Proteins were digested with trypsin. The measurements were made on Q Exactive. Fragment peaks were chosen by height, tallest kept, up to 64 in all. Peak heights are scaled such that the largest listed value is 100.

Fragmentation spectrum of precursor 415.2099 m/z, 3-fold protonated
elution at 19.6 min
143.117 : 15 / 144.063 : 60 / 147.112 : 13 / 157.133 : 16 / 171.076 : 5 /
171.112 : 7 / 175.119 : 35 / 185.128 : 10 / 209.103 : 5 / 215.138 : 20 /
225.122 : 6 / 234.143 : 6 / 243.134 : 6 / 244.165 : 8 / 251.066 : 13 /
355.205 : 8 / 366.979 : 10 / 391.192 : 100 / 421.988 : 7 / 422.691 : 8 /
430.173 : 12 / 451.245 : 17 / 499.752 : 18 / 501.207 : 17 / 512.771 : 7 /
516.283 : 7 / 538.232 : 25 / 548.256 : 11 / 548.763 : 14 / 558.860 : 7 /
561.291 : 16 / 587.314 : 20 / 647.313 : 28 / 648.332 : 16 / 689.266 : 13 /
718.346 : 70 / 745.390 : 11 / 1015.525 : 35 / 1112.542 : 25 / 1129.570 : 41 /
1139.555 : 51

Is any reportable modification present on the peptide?
The answer is no.

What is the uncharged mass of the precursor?
It is 1242.608 Da, since (m/z − 1.00728) × 3 gives that value.

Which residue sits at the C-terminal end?
The residue is arginine (R).

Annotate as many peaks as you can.
175.119 → y1
391.192 → y3
561.291 → y5
648.332 → y6
745.390 → y7
451.245 → y8²⁺
1015.525 → y9
1129.570 → y10
499.752 → y9-NH3²⁺
1112.542 → y10-NH3

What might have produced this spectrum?
NNNRPSGISER
P(correct): 0.99
Other possibilities: n/a

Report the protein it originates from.
Immunoglobulin lambda variable 10-54 (IGLV10-54, A0A075B6I4), residues 71 to 81.